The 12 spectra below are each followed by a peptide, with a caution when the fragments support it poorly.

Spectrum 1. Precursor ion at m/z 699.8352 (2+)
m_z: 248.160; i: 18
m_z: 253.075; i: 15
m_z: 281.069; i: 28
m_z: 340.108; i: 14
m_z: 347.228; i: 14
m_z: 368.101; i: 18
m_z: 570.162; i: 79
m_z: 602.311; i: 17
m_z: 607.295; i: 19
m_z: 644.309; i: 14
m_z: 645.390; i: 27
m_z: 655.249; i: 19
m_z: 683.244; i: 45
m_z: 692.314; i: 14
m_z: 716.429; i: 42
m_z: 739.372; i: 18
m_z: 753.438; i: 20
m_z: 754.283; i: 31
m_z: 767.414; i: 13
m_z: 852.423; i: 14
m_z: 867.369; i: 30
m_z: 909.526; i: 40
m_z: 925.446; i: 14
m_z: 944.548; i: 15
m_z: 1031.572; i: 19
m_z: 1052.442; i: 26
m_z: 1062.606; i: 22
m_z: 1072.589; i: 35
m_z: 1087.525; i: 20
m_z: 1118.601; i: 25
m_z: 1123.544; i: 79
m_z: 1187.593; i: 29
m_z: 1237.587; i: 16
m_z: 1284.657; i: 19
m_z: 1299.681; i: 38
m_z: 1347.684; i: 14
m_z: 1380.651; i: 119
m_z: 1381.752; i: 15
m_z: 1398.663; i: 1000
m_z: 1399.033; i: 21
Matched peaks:
ion	m/z
y2	248.16
y3	347.23
y6	645.39
y7	716.43
y9	944.55
y10	1031.57
y11	1118.60
b2	281.07
b3	368.10
b5	570.16
b6	683.24
b7	754.28
b8	867.37
b10	1052.44
a2	253.08
a3	340.11
a6	655.25
parent	1398.66
Leading candidate: C(pyrocam)HSSDLALNAVTK, probability 75% / other, probability 25%

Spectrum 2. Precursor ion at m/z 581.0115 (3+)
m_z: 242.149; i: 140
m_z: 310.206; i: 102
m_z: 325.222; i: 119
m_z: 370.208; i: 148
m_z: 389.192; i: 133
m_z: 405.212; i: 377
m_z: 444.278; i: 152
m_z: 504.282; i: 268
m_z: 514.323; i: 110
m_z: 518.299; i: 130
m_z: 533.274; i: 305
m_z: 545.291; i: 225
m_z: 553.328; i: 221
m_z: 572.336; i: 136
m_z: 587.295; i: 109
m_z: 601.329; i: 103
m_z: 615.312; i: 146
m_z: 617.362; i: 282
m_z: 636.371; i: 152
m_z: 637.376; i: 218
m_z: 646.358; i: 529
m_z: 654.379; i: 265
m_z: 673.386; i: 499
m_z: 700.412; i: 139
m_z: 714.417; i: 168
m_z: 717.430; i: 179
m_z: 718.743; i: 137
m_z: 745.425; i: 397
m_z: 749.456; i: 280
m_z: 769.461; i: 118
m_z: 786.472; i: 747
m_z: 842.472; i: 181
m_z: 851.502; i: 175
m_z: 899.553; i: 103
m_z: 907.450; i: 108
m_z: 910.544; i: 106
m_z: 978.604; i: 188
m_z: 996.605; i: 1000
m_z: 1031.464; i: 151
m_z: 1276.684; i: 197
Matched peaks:
ion	m/z
y4	444.28
y5	572.34
y6	673.39
y7	786.47
y8	899.55
y9	996.61
b3	242.15
b4	370.21
b5	533.27
b6	646.36
b7	745.43
b8	842.47
y3-H2O	325.22
y9-H2O	978.60
a7	717.43
internal LQY	405.21
internal QYLV	504.28
internal LQYL	518.30
internal PILTQT	654.38
Leading candidate: GALQYLVPILTQTLT(-h2o)K, probability 65% / GALQYLVPILTQT(-h2o)LTK, probability 20%
The peaks do not settle the modification site.
Source protein: Importin subunit beta-1 (Kpnb1, P70168)
Residues: 317-332

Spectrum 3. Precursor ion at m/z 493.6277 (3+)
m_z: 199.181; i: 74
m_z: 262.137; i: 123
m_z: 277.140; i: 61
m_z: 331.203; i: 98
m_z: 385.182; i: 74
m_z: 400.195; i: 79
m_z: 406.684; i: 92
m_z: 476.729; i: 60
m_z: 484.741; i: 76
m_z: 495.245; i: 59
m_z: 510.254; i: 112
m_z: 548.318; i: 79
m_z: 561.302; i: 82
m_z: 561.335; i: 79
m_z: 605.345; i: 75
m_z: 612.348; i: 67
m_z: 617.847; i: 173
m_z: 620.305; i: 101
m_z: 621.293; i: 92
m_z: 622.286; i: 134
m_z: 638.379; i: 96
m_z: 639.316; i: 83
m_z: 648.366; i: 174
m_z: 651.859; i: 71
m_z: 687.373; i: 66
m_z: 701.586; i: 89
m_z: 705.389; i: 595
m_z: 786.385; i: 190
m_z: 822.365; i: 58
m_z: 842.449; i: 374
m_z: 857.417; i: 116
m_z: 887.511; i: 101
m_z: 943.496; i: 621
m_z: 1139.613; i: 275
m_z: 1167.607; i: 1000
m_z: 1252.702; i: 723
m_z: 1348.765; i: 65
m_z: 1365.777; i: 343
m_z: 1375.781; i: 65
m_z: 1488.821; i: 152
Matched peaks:
ion	m/z
y5	561.34
y6	648.37
y7	705.39
y8	842.45
y9	943.50
y11	1139.61
y12	1252.70
y13	1365.78
y7-H2O	687.37
y11-H2O++	561.30
y12-H2O++	617.85
y13-NH3	1348.77
a2	199.18
Leading candidate: LILT(-h2o)LTHGSVVSTR, probability 85% / other, probability 15%
Precursor error: -0.3 ppm
Source protein: Fatty acid-binding protein, heart (Fabp3, P11404)
Residues: 114-127
Residues whose order the peaks leave open: T4-L5, V10-R14

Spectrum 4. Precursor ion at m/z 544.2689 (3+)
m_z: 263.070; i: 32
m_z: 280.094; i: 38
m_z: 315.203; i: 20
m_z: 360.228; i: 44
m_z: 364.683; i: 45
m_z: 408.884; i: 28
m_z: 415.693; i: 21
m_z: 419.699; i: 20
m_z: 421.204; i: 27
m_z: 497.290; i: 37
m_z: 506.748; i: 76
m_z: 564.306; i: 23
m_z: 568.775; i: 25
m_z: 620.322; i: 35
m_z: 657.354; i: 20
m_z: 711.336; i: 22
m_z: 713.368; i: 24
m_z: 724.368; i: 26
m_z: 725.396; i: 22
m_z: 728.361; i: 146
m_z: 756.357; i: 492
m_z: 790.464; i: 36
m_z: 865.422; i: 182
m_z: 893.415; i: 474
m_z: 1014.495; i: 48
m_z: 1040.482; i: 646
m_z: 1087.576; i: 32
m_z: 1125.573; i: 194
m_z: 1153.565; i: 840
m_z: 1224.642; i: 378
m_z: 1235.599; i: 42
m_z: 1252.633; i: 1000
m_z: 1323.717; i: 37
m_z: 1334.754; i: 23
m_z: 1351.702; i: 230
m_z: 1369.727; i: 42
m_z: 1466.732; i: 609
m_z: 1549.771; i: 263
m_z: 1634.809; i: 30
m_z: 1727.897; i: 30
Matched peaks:
ion	m/z
y2	280.09
b5	756.36
b6	893.42
b7	1040.48
b8	1153.57
b9	1252.63
b10	1351.70
y2-NH3	263.07
b8-NH3++	568.78
b9-NH3	1235.60
b11-H2O++	724.37
a5	728.36
a6	865.42
a8	1125.57
a9	1224.64
internal FLV	360.23
Leading candidate: FREWHHFLVVNM(ox), probability 99%
Precursor error: -1.6 ppm
Source protein: Phosphatidylethanolamine-binding protein 1 (Pebp1, P70296)
Residues: 81-92
Termini: one end was not made by the enzyme
Residues whose order the peaks leave open: F1-H5, N11-M12

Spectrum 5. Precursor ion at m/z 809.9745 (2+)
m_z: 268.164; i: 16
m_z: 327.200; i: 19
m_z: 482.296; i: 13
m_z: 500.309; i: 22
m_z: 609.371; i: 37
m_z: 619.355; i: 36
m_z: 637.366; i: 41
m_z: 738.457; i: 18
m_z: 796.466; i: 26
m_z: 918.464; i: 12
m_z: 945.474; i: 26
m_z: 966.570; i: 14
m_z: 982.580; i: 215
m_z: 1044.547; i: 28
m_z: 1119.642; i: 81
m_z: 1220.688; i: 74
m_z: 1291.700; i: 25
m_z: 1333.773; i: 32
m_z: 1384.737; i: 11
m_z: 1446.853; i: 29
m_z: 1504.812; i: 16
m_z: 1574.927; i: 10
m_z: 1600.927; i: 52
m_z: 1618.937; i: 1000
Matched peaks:
ion	m/z
y6	738.46
y8	982.58
y9	1119.64
y10	1220.69
y11	1333.77
y12	1446.85
b5	500.31
b6	637.37
b3-H2O	268.16
b5-H2O	482.30
b6-H2O	619.36
a6	609.37
parent	1618.94
Leading candidate: ATLITHPFHVITLR, probability 90%
Precursor error: -0.6 ppm
Source protein: Mitochondrial carrier homolog 2 (Mtch2, Q791V5)
Residues: 134-147
Termini: one end was not made by the enzyme
Residues whose order the peaks leave open: A1-T2, P7-F8, H9-R14

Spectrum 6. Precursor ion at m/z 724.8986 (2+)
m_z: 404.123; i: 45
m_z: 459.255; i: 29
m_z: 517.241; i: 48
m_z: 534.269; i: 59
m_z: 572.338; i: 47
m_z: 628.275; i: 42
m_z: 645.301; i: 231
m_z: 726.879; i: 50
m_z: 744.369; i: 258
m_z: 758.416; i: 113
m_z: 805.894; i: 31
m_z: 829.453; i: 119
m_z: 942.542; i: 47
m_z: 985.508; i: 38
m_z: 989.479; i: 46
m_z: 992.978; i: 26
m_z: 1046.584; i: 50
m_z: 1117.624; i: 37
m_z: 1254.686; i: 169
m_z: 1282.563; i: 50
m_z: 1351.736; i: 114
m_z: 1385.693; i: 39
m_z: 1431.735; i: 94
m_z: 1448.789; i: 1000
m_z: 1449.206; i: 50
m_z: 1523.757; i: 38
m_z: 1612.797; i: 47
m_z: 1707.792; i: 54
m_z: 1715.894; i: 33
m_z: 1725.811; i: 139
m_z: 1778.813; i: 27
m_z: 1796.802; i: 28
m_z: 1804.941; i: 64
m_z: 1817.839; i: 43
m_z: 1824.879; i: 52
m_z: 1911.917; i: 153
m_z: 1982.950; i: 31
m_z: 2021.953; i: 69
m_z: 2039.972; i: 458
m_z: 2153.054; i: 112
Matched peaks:
ion	m/z
y9	1046.58
y10	1117.62
y11	1254.69
y12	1351.74
b9	989.48
y5-NH3	572.34
parent	1448.79
Leading candidate: PPHAALC(cam)LEVTLK, probability 90%
Precursor error: -2.1 ppm
Source protein: Peptidyl-prolyl cis-trans isomerase FKBP8 (Fkbp8, O35465)
Residues: 179-191
Termini: one end was not made by the enzyme
Residues whose order the peaks leave open: A5-E9, V10-K13

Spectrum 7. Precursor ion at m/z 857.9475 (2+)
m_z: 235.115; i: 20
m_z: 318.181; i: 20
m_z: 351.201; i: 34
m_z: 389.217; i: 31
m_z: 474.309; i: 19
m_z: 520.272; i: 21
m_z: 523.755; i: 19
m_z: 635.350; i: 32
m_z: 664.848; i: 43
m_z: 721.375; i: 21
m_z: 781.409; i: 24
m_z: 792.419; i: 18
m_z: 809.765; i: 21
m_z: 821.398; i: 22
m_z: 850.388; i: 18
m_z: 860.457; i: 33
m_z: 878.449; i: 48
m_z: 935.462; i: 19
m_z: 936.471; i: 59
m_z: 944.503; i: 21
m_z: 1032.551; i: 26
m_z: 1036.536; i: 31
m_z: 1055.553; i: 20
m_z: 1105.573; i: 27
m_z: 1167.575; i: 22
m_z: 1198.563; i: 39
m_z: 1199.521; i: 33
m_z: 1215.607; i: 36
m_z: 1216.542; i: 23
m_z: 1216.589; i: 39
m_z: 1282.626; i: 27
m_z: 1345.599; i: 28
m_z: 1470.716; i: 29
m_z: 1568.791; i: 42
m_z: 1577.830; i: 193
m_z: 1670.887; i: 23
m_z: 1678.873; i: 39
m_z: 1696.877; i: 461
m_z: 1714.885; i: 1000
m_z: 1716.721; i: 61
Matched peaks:
ion	m/z
y5	520.27
y10	1167.58
y14	1577.83
b2	235.12
b6	635.35
b9	1032.55
b14	1568.79
parent	1714.89
Leading candidate: HPLSISIFHYGTSQK, probability 80% / other, probability 20%

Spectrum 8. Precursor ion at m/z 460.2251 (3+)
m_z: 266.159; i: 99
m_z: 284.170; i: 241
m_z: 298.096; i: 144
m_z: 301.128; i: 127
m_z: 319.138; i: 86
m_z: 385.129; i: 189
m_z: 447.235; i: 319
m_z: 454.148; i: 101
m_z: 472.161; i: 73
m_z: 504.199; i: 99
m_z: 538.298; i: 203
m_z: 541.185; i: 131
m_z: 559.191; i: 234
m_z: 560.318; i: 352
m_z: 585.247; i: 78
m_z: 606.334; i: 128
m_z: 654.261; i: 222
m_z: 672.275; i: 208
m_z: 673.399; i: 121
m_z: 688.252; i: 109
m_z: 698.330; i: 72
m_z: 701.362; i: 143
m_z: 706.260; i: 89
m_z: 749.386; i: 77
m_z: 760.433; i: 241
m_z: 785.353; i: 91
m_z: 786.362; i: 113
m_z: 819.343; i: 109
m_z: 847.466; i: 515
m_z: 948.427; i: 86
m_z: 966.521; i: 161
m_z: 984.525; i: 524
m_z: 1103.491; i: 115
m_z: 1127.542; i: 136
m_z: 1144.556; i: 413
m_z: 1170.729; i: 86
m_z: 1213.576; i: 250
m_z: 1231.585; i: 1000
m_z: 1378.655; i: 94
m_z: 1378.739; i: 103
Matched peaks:
ion	m/z
y2	284.17
y3	447.24
y4	560.32
y5	673.40
y6	760.43
y7	847.47
y8	984.53
y9	1144.56
y10	1231.59
b6	706.26
b7	819.34
y2-H2O	266.16
y8-H2O	966.52
y10-H2O	1213.58
b6-H2O	688.25
parent	1378.66
internal C(cam)H	298.10
internal YH	301.13
internal SC(cam)H	385.13
internal SC(cam)HS	472.16
Leading candidate: FSC(cam)HSSLIYHK, probability 99%
Precursor error: +2.5 ppm
Source protein: KRAB zinc finger protein 6D (Zfp640, Q8CIP9)
Residues: 196-206
Termini: one end was not made by the enzyme
Residues whose order the peaks leave open: H10-K11

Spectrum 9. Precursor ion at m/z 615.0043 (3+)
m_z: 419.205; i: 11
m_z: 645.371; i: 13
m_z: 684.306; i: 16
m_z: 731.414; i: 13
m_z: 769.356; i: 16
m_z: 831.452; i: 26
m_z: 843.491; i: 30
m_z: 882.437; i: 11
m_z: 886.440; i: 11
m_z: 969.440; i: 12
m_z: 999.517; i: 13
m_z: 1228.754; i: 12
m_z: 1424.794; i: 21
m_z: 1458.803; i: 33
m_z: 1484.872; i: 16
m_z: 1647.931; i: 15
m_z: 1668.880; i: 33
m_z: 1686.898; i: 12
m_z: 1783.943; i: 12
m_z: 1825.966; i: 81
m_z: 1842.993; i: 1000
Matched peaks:
ion	m/z
y11	1424.79
y13	1686.90
b3	419.21
b5	645.37
b6	831.45
b13	1668.88
y6-NH3	769.36
y7-NH3	882.44
parent	1842.99
Leading candidate: RFDLLWLIQDRPDR, probability 90%
Precursor error: +0.6 ppm
Source protein: DNA replication licensing factor MCM7 (Mcm7, Q61881)
Residues: 514-527
Termini: one end was not made by the enzyme
Residues whose order the peaks leave open: F2-D3, L7-D13

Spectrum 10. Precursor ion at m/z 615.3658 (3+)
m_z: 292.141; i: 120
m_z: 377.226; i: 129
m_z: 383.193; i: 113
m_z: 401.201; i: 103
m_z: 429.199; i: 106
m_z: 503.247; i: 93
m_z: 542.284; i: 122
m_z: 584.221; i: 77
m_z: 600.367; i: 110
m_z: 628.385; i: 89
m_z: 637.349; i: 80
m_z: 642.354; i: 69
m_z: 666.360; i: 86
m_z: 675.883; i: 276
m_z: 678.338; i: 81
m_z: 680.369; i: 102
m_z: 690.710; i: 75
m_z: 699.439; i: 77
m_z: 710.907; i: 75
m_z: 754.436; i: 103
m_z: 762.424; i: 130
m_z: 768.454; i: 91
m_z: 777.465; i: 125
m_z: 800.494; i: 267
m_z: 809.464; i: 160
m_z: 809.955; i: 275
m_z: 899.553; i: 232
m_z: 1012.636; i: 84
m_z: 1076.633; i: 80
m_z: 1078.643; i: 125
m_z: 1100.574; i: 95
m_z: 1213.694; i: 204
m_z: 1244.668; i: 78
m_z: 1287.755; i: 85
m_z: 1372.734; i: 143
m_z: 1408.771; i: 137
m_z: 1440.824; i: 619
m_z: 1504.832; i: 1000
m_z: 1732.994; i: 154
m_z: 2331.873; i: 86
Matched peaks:
ion	m/z
y10	1076.63
y11	1213.69
y12++	675.88
y14	1504.83
y15++	809.46
b7	768.45
b13	1440.82
y7-CH4SO	699.44
y8-CH4SO	800.49
y9-CH4SO	899.55
y10-CH4SO	1012.64
y15-CH4SO++	777.47
internal PGH	292.14
internal PGHH	429.20
internal PGHHL	542.28
Leading candidate: LLLPGHHLVTVM(ox)LSGIK, probability 75% / other, probability 25%

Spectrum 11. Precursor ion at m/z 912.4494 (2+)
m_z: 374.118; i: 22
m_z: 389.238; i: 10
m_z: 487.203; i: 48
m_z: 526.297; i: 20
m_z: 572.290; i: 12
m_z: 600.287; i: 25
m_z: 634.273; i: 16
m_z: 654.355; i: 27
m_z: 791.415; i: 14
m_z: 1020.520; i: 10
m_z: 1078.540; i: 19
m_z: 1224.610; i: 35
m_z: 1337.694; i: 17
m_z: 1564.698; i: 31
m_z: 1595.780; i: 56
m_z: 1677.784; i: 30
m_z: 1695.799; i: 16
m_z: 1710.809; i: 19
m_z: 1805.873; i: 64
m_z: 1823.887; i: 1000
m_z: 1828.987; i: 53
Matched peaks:
ion	m/z
y3	389.24
y4	526.30
y5	654.36
y6	791.42
y8	1020.52
y10	1224.61
y11	1337.69
y13	1595.78
y14	1710.81
b4	487.20
b5	600.29
b13	1564.70
b14	1677.78
a5	572.29
parent	1823.89
internal DEE	374.12
Leading candidate: IDEELFGQTHQHELK, probability 99%
Precursor error: -0.4 ppm
Source protein: E3 ubiquitin-protein ligase NEDD4 (Nedd4, P46935)
Residues: 689-703
Termini: one end was not made by the enzyme
Residues whose order the peaks leave open: F6-G7, Q8-T9

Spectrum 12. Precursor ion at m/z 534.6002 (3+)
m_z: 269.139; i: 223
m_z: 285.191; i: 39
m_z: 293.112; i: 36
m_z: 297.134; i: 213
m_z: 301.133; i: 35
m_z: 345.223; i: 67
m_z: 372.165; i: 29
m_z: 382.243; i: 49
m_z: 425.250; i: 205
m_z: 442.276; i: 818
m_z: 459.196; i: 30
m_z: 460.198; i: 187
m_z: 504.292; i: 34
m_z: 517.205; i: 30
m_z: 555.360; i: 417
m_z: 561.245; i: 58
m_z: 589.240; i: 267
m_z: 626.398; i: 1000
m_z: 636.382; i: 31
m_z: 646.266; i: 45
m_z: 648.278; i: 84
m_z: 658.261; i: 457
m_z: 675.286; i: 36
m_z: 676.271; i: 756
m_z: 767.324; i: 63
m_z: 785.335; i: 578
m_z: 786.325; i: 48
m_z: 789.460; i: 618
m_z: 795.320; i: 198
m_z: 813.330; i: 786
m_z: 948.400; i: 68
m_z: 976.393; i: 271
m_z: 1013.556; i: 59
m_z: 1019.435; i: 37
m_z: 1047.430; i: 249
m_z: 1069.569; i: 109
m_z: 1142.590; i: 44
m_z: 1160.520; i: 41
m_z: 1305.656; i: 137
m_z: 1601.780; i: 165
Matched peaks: nothing assigned
Leading candidate: not identified

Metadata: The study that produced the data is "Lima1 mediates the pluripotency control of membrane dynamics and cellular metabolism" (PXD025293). The sample was sourced from Mus musculus. Protease: trypsin. Which instrument? timsTOF Pro. Fragment peaks have been charge-reduced to 1+ wherever their charge could be determined.